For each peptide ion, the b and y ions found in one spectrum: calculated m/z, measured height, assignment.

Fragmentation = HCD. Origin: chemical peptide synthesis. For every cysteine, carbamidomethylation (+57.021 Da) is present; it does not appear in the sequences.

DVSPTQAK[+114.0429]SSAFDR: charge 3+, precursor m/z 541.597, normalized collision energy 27
[175.1190,5] "y1"
[215.1026,36] "b2"
[290.1459,2] "y2"
[302.1347,10] "b3"
[437.2143,9] "y3"
[462.7303,4] "y7^2"
[471.2380,1] "b8^2"
[498.2489,4] "y8^2"
[508.2514,8] "y4"
[562.2782,4] "y9^2"
[595.2834,12] "y5"
[612.8020,11] "y10^2"
[661.3284,59] "y11^2"
[667.3228,1] "b12^2"
[682.3155,29] "y6"
[704.8444,100] "y12^2"
[924.4534,9] "y7"
[995.4905,11] "y8"
[1123.5491,5] "y9"
[1224.5967,4] "y10"

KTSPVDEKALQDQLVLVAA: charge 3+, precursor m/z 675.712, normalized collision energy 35
[159.0946,15] "b3^2"
[161.0921,96] "y2"
[230.1499,7] "b2"
[260.1605,11] "y3"
[317.1819,17] "b3"
[373.2445,2] "y4"
[414.2347,2] "b4"
[513.3031,16] "b5"
[535.2980,4] "b10^2"
[599.3273,14] "b11^2"
[628.3301,18] "b6"
[656.8408,20] "b12^2"
[720.8701,65] "b13^2"
[757.3727,13] "b7"
[777.4121,100] "b14^2"
[826.9464,97] "b15^2"
[883.4883,39] "b16^2"
[885.4677,5] "b8"
[933.0226,5] "b17^2"
[956.5048,5] "b9"
[1069.5887,9] "b10"
[1197.6473,4] "b11"

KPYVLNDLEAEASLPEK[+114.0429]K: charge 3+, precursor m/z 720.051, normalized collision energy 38
[147.1128,17] "y1"
[226.1550,5] "b2"
[308.1767,4] "y4^2"
[389.2507,41] "y2"
[488.2867,14] "b4"
[518.2933,9] "y3"
[536.7873,4] "b9^2"
[572.3058,5] "b10^2"
[601.3708,11] "b5"
[608.3144,4] "y10^2"
[615.3461,100] "y4"
[715.4138,6] "b6"
[728.4301,5] "y5"
[815.4622,10] "y6"
[830.4407,41] "b7"
[886.4993,6] "y7"
[943.5247,17] "b8"
[1015.5419,7] "y8"
[1072.5674,19] "b9"
[1143.6045,15] "b10"
[1272.6471,5] "b11"

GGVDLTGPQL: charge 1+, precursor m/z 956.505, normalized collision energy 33
[214.1186,8] "b3"
[260.1605,7] "y2"
[329.1456,20] "b4"
[357.2133,100] "y3"
[414.2347,67] "y4"
[442.2296,12] "b5"
[515.2824,40] "y5"
[543.2773,12] "b6"
[600.2988,12] "b7"
[825.4101,6] "b9"

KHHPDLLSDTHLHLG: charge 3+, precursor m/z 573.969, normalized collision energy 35
[189.1234,28] "y2"
[266.1612,48] "b2"
[288.6663,10] "y5^2"
[308.1535,31] "b5^2"
[326.1823,100] "y3"
[339.1901,18] "y6^2"
[364.6956,50] "b6^2"
[396.7036,4] "y7^2"
[403.2201,55] "b3"
[421.2376,21] "b7^2"
[439.2664,26] "y4"
[464.7536,4] "b8^2"
[496.7616,6] "y9^2"
[522.2671,4] "b9^2"
[572.7909,3] "b10^2"
[576.3253,21] "y5"
[610.8171,7] "y11^2"
[615.2997,17] "b5"
[641.3204,20] "b11^2"
[659.3435,18] "y12^2"
[677.3729,16] "y6"
[697.8624,7] "b12^2"
[727.8730,9] "y13^2"
[728.3839,30] "b6"
[766.3918,4] "b13^2"
[792.3999,12] "y7"
[796.4024,3] "y14^2"
[841.4679,4] "b7"
[879.4319,55] "y8"
[992.5160,20] "y9"
[1043.5269,4] "b9"
[1105.6000,3] "y10"
[1144.5746,3] "b10"
[1220.6270,5] "y11"
[1317.6797,4] "y12"

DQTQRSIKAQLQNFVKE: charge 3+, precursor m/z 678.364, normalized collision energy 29
[148.0604,42] "y1"
[244.0928,26] "b2"
[276.1554,100] "y2"
[375.2238,16] "y3"
[503.2718,5] "y8^2"
[514.7778,21] "b9^2"
[522.2922,5] "y4"
[578.8071,16] "b10^2"
[629.3002,11] "b5"
[635.3491,21] "b11^2"
[636.3351,11] "y5"
[699.3784,26] "b12^2"
[716.3322,11] "b6"
[756.3999,53] "b13^2"
[764.3937,11] "y6"
[829.4163,68] "b7"
[829.9341,47] "b14^2"
[877.4778,21] "y7"
[879.4683,68] "b15^2"
[895.4996,16] "y15^2"
[943.5157,11] "b16^2"
[957.5112,16] "b8"
[1005.5364,11] "y8"
[1028.5483,11] "b9"
[1076.5735,16] "y9"
[1156.6069,5] "b10"